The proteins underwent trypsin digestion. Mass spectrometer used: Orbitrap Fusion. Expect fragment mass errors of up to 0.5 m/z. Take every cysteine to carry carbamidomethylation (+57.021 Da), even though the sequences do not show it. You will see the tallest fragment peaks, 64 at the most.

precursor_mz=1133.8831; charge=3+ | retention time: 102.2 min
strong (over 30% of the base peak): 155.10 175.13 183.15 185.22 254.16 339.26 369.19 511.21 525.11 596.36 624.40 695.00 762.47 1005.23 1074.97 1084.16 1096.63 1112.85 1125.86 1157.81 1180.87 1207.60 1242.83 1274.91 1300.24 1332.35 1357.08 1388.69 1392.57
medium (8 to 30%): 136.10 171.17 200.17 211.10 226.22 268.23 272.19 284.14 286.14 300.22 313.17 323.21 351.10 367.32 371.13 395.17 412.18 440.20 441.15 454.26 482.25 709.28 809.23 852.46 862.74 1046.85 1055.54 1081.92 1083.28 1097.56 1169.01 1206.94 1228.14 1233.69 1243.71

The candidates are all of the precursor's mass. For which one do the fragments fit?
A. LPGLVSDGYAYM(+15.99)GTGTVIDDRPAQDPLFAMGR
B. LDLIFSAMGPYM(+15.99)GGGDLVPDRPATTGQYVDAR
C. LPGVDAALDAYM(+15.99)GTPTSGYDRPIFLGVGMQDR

The answer is LPGVDAALDAYM(+15.99)GTPTSGYDRPIFLGVGMQDR, option C.

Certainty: firm
Annotated peaks: {"y18++": 1005.23, "y23++": 1274.91, "y31+++": 1096.63, "y1": 175.13, "y12++": 695.00, "y20++": 1084.16, "y24++": 1332.35, "y21++": 1157.81, "y12 or y25++": 1388.69, "a2": 183.15, "y7": 762.47, "b7": 624.40, "b4": 367.32, "b2": 211.10, "b3": 268.23, "y2-H2O": 272.19, "a5": 454.26, "b9": 852.46, "y15++": 862.74, "y19++": 1055.54, "b5": 482.25, "imm Y": 136.10, "b12": 1233.69}